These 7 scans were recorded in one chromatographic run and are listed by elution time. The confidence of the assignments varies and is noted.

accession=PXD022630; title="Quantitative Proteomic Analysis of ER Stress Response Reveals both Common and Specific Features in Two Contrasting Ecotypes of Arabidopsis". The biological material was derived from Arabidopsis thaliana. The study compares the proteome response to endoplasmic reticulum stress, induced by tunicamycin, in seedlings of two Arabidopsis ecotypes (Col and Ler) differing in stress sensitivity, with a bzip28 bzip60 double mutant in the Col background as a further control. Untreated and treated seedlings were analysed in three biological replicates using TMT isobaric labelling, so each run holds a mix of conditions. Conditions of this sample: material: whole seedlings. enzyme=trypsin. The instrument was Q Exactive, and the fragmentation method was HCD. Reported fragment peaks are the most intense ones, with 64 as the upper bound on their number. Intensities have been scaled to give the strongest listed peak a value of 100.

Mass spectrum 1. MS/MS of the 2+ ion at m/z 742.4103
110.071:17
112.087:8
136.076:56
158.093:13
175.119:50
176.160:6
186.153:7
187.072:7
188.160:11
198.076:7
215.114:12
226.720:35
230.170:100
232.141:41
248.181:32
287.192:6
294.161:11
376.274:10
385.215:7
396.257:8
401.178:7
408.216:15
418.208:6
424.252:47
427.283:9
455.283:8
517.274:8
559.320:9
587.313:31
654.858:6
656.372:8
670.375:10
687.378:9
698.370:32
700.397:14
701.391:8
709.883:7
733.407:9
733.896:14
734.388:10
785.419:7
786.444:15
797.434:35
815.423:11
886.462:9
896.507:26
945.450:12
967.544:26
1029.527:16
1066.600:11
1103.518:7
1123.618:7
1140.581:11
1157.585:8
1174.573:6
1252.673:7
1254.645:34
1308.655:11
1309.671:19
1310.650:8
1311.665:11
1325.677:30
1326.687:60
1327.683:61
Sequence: [TMT6plex]-PQGGEVVAVGEGR
Confidence: 90%
Alternatives: none in contention
Molecular formula: C60[13C]4H107N18[15N]O21
Explained intensity: 46%
Backbone bonds with an ion: 10 of 12
Species: Arabidopsis thaliana
Precursor neutral mass: 1482.806 Da
What each peak is:
110.071:17 unassigned
112.087:8 imm R-NH3
136.076:56 unassigned
158.093:13 y1-NH3
175.119:50 y1
176.160:6 unassigned
186.153:7 unassigned
187.072:7 unassigned
188.160:11 unassigned
198.076:7 unassigned
215.114:12 y2-NH3
226.720:35 unassigned
230.170:100 tag ion
232.141:41 y2
248.181:32 unassigned
287.192:6 unassigned
294.161:11 unassigned
376.274:10 unassigned
385.215:7 y8-NH3²⁺
396.257:8 unassigned
401.178:7 y4-NH3
408.216:15 unassigned
418.208:6 y4
424.252:47 unassigned
427.283:9 a2
455.283:8 b2
517.274:8 y5
559.320:9 unassigned
587.313:31 unassigned
654.858:6 unassigned
656.372:8 unassigned
670.375:10 a5
687.378:9 y7
698.370:32 b5
700.397:14 unassigned
701.391:8 unassigned
709.883:7 unassigned
733.407:9 precursor-H2O²⁺
733.896:14 precursor-NH3²⁺
734.388:10 precursor-NH3²⁺+i
785.419:7 unassigned
786.444:15 y8
797.434:35 b6
815.423:11 unassigned
886.462:9 unassigned
896.507:26 b7
945.450:12 unassigned
967.544:26 b8
1029.527:16 y11
1066.600:11 b9
1103.518:7 unassigned
1123.618:7 b10
1140.581:11 y12-NH3
1157.585:8 y12
1174.573:6 unassigned
1252.673:7 b11
1254.645:34 unassigned
1308.655:11 unassigned
1309.671:19 b12
1310.650:8 unassigned
1311.665:11 unassigned
1325.677:30 unassigned
1326.687:60 unassigned
1327.683:61 unassigned

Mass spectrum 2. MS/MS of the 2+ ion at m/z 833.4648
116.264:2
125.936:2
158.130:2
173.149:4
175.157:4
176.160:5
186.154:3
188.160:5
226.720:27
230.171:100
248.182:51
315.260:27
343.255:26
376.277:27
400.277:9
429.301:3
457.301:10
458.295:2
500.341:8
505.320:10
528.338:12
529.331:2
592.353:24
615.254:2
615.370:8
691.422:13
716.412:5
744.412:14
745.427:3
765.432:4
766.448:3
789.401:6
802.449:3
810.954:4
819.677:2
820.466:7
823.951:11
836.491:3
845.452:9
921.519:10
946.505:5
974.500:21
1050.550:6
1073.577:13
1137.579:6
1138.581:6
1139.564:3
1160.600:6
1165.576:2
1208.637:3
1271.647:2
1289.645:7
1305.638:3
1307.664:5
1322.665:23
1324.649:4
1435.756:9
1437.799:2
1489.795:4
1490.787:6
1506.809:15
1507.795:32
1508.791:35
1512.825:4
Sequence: [TMT6plex]-IGGASETEVSEK[TMT6plex] as its M+1 isotope
Confidence: 90%
Alternatives: none in contention
Molecular formula: C65[13C]8H123N15[15N]2O26
Explained intensity: 63%
Backbone bonds with an ion: 11 of 11
Precursor neutral mass: 1664.915 Da (M+1 peak)
What each peak is:
116.264:2 unassigned
125.936:2 unassigned
158.130:2 unassigned
173.149:4 unassigned
175.157:4 unassigned
176.160:5 unassigned
186.154:3 unassigned
188.160:5 unassigned
226.720:27 unassigned
230.171:100 tag ion
248.182:51 unassigned
315.260:27 a1
343.255:26 b1
376.277:27 y1
400.277:9 b2
429.301:3 a3
457.301:10 b3
458.295:2 unassigned
500.341:8 a4
505.320:10 y2
528.338:12 b4
529.331:2 unassigned
592.353:24 y3
615.254:2 unassigned
615.370:8 b5
691.422:13 y4
716.412:5 a6
744.412:14 b6
745.427:3 b6+i
765.432:4 unassigned
766.448:3 unassigned
789.401:6 unassigned
802.449:3 y5-H2O
810.954:4 unassigned
819.677:2 unassigned
820.466:7 y5
823.951:11 precursor-H2O²⁺
836.491:3 unassigned
845.452:9 b7
921.519:10 y6
946.505:5 a8
974.500:21 b8
1050.550:6 y7
1073.577:13 b9
1137.579:6 y8
1138.581:6 y8+i
1139.564:3 unassigned
1160.600:6 b10
1165.576:2 unassigned
1208.637:3 y9
1271.647:2 b11-H2O
1289.645:7 b11
1305.638:3 y11-NH3
1307.664:5 unassigned
1322.665:23 y11
1324.649:4 unassigned
1435.756:9 unassigned
1437.799:2 unassigned
1489.795:4 unassigned
1490.787:6 unassigned
1506.809:15 unassigned
1507.795:32 unassigned
1508.791:35 unassigned
1512.825:4 unassigned

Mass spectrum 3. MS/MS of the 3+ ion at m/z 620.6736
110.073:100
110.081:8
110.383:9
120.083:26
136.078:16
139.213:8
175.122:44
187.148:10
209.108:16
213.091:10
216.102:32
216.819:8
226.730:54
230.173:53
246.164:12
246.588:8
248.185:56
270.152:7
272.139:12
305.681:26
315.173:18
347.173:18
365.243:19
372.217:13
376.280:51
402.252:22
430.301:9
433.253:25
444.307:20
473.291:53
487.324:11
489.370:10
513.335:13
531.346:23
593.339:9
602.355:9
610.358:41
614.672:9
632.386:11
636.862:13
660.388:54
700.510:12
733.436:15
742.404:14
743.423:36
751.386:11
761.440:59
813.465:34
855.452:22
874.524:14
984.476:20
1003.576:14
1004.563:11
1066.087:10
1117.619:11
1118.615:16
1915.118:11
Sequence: [TMT6plex]-TLSETLENMHALNR as its M+2 isotope
Confidence: 99%
Alternatives: none in contention
Molecular formula: C75[13C]4H133N22[15N]O26S
Explained intensity: 56%
Backbone bonds with an ion: 11 of 13
Precursor neutral mass: 1858.999 Da (M+2 peak)
What each peak is:
110.073:100 imm H
110.081:8 unassigned
110.383:9 unassigned
120.083:26 unassigned
136.078:16 unassigned
139.213:8 unassigned
175.122:44 y1
187.148:10 unassigned
209.108:16 internal HA
213.091:10 unassigned
216.102:32 unassigned
216.819:8 unassigned
226.730:54 unassigned
230.173:53 tag ion
246.164:12 unassigned
246.588:8 unassigned
248.185:56 unassigned
270.152:7 unassigned
272.139:12 y2-NH3
305.681:26 y5²⁺
315.173:18 unassigned
347.173:18 unassigned
365.243:19 unassigned
372.217:13 unassigned
376.280:51 unassigned
402.252:22 y3
430.301:9 unassigned
433.253:25 unassigned
444.307:20 b2
473.291:53 y4
487.324:11 unassigned
489.370:10 unassigned
513.335:13 b3-H2O
531.346:23 b3
593.339:9 y5-NH3
602.355:9 unassigned
610.358:41 y5
614.672:9 unassigned
632.386:11 a4
636.862:13 unassigned
660.388:54 b4
700.510:12 unassigned
733.436:15 a5
742.404:14 unassigned
743.423:36 b5-H2O
751.386:11 unassigned
761.440:59 b5
813.465:34 unassigned
855.452:22 y7
874.524:14 b6
984.476:20 y8
1003.576:14 b7
1004.563:11 b7+i
1066.087:10 unassigned
1117.619:11 b8
1118.615:16 b8+i
1915.118:11 unassigned

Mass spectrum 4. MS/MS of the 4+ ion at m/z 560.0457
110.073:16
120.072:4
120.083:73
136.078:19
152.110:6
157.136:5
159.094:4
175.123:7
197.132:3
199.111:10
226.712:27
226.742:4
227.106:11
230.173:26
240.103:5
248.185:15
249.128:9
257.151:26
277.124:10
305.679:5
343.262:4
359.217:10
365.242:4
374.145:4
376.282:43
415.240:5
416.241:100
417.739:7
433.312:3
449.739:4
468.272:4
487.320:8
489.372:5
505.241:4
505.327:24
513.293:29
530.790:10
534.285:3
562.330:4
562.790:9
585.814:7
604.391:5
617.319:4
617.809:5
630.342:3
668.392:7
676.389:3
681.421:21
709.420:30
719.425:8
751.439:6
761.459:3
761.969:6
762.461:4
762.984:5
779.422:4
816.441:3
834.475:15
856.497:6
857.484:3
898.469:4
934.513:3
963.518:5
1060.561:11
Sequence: [TMT6plex]-EGPPVFEQPEM[Oxidation]T[Dehydrated]YEK[TMT6plex]
Confidence: 90%
Alternatives: none in contention
Molecular formula: C96[13C]8H155N19[15N]2O31S
Explained intensity: 70%
Backbone bonds with an ion: 11 of 14
Precursor neutral mass: 2236.154 Da
What each peak is:
110.073:16 unassigned
120.072:4 unassigned
120.083:73 imm F
136.078:19 imm Y
152.110:6 unassigned
157.136:5 unassigned
159.094:4 unassigned
175.123:7 unassigned
197.132:3 internal PV
199.111:10 internal PE-CO
226.712:27 unassigned
226.742:4 unassigned
227.106:11 internal PE
230.173:26 tag ion
240.103:5 unassigned
248.185:15 unassigned
249.128:9 internal FE-CO
257.151:26 unassigned
277.124:10 internal FE
305.679:5 unassigned
343.262:4 unassigned
359.217:10 b1
365.242:4 unassigned
374.145:4 internal PEM[Oxidation]
376.282:43 y1
415.240:5 unassigned
416.241:100 b2
417.739:7 y5-CH4SO²⁺
433.312:3 unassigned
449.739:4 y5²⁺
468.272:4 unassigned
487.320:8 y2-H2O
489.372:5 unassigned
505.241:4 unassigned
505.327:24 y2
513.293:29 b3
530.790:10 y7-CH4SO²⁺
534.285:3 unassigned
562.330:4 unassigned
562.790:9 y7²⁺
585.814:7 unassigned
604.391:5 unassigned
617.319:4 unassigned
617.809:5 y8-H2O²⁺
630.342:3 unassigned
668.392:7 y3
676.389:3 unassigned
681.421:21 a5
709.420:30 b5
719.425:8 unassigned
751.439:6 y4
761.459:3 unassigned
761.969:6 unassigned
762.461:4 unassigned
762.984:5 unassigned
779.422:4 unassigned
816.441:3 unassigned
834.475:15 y5-CH4SO
856.497:6 b6
857.484:3 unassigned
898.469:4 y5
934.513:3 unassigned
963.518:5 y6-CH4SO
1060.561:11 y7-CH4SO

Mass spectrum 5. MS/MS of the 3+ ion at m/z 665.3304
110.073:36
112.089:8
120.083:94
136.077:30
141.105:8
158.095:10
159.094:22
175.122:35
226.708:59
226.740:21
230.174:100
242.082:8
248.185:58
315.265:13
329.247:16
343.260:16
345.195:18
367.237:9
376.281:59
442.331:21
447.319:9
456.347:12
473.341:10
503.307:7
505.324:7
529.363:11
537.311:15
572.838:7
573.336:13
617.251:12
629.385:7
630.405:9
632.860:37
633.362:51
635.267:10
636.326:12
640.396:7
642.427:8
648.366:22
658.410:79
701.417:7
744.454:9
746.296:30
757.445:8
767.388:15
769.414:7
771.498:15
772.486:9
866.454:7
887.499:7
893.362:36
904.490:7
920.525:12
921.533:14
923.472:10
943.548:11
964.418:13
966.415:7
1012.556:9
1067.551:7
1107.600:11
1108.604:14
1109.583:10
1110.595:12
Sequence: [TMT6plex]-VISELGDSAFED[Dehydrated]QC[Carbamidomethyl]GR
Confidence: 45%
Alternatives: [TMT6plex]-VISELGDSAFE[Dehydrated]DQC[Carbamidomethyl]GR, probability 40%; something unlisted, probability 15%
Precursor neutral mass: 1992.969 Da
What each peak is, assuming the first:
110.073:36 unassigned
112.089:8 imm R-NH3
120.083:94 imm F
136.077:30 unassigned
141.105:8 unassigned
158.095:10 y1-NH3
159.094:22 unassigned
175.122:35 y1
226.708:59 unassigned
226.740:21 unassigned
230.174:100 tag ion
242.082:8 unassigned
248.185:58 unassigned
315.265:13 unassigned
329.247:16 b1
343.260:16 unassigned
345.195:18 unassigned
367.237:9 unassigned
376.281:59 unassigned
442.331:21 b2
447.319:9 unassigned
456.347:12 unassigned
473.341:10 unassigned
503.307:7 unassigned
505.324:7 unassigned
529.363:11 b3
537.311:15 unassigned
572.838:7 unassigned
573.336:13 unassigned
617.251:12 y5
629.385:7 unassigned
630.405:9 a4
632.860:37 unassigned
633.362:51 unassigned
635.267:10 unassigned
636.326:12 unassigned
640.396:7 b4-H2O
642.427:8 unassigned
648.366:22 unassigned
658.410:79 b4
701.417:7 unassigned
744.454:9 unassigned
746.296:30 y6
757.445:8 unassigned
767.388:15 unassigned
769.414:7 unassigned
771.498:15 b5
772.486:9 unassigned
866.454:7 unassigned
887.499:7 unassigned
893.362:36 y7
904.490:7 unassigned
920.525:12 unassigned
921.533:14 unassigned
923.472:10 unassigned
943.548:11 b7
964.418:13 y8
966.415:7 unassigned
1012.556:9 b8-H2O
1067.551:7 unassigned
1107.600:11 unassigned
1108.604:14 unassigned
1109.583:10 unassigned
1110.595:12 unassigned

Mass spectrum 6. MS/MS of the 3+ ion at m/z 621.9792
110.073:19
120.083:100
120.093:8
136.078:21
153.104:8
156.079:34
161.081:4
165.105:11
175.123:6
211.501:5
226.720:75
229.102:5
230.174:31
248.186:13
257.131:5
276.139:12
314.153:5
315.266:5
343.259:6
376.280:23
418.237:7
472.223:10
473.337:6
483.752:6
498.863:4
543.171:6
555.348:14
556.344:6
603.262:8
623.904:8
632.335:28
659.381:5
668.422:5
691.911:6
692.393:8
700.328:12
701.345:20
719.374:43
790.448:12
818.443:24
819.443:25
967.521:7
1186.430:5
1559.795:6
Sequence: [TMT6plex]-GMVDSVFQAPMGTGTH
Confidence: 99%
Alternatives: none in contention
Molecular formula: C77[13C]4H127N20[15N]O25S2
Explained intensity: 59%
Backbone bonds with an ion: 10 of 15
Precursor neutral mass: 1862.916 Da
What each peak is:
110.073:19 imm H
120.083:100 imm F
120.093:8 unassigned
136.078:21 unassigned
153.104:8 unassigned
156.079:34 y1
161.081:4 unassigned
165.105:11 unassigned
175.123:6 unassigned
211.501:5 unassigned
226.720:75 unassigned
229.102:5 internal PM
230.174:31 tag ion
248.186:13 unassigned
257.131:5 y2
276.139:12 internal FQ
314.153:5 y3
315.266:5 unassigned
343.259:6 unassigned
376.280:23 unassigned
418.237:7 b2
472.223:10 y5
473.337:6 unassigned
483.752:6 unassigned
498.863:4 unassigned
543.171:6 unassigned
555.348:14 unassigned
556.344:6 unassigned
603.262:8 y6
623.904:8 unassigned
632.335:28 b4
659.381:5 unassigned
668.422:5 unassigned
691.911:6 unassigned
692.393:8 unassigned
700.328:12 y7
701.345:20 b5-H2O
719.374:43 b5
790.448:12 a6
818.443:24 b6
819.443:25 b6+i
967.521:7 unassigned
1186.430:5 unassigned
1559.795:6 unassigned

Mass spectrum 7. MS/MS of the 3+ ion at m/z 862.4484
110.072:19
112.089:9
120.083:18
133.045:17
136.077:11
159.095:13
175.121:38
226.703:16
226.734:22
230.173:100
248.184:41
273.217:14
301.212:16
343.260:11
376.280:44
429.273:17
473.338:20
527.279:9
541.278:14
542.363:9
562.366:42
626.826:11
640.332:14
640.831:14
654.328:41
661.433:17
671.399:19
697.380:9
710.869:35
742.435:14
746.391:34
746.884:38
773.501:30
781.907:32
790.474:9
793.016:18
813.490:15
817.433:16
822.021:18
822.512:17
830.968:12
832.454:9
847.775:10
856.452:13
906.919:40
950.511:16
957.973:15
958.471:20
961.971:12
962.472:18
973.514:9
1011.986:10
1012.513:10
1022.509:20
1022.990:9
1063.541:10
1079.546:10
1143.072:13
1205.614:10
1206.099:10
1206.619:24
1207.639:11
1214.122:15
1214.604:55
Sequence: [TMT6plex]-AQLEAAC[Carbamidomethyl]PSTVSC[Carbamidomethyl]ADIVTLATR plus a sodium ion in place of a proton (+21.982 Da), site not determined
Confidence: 40%
Alternatives: something unlisted, probability 60%
Precursor neutral mass: 2584.323 Da
What each peak is:
110.072:19 unassigned
112.089:9 imm R-NH3
120.083:18 unassigned
133.045:17 imm C(cam)
136.077:11 unassigned
159.095:13 unassigned
175.121:38 y1
226.703:16 unassigned
226.734:22 unassigned
230.173:100 tag ion
248.184:41 unassigned
273.217:14 a1
301.212:16 b1
343.260:11 unassigned
376.280:44 unassigned
429.273:17 b2
473.338:20 unassigned
527.279:9 unassigned
541.278:14 unassigned
542.363:9 b3
562.366:42 unassigned
626.826:11 unassigned
640.332:14 unassigned
640.831:14 unassigned
654.328:41 unassigned
661.433:17 unassigned
671.399:19 b4
697.380:9 unassigned
710.869:35 unassigned
742.435:14 b5
746.391:34 unassigned
746.884:38 unassigned
773.501:30 y7
781.907:32 unassigned
790.474:9 unassigned
793.016:18 unassigned
813.490:15 b6
817.433:16 unassigned
822.021:18 unassigned
822.512:17 unassigned
830.968:12 unassigned
832.454:9 unassigned
847.775:10 unassigned
856.452:13 precursor-H2O³⁺
906.919:40 unassigned
950.511:16 unassigned
957.973:15 y18²⁺
958.471:20 y18²⁺+i
961.971:12 unassigned
962.472:18 unassigned
973.514:9 b7
1011.986:10 unassigned
1012.513:10 unassigned
1022.509:20 y19²⁺
1022.990:9 unassigned
1063.541:10 unassigned
1079.546:10 unassigned
1143.072:13 y21²⁺
1205.614:10 unassigned
1206.099:10 unassigned
1206.619:24 unassigned
1207.639:11 unassigned
1214.122:15 unassigned
1214.604:55 unassigned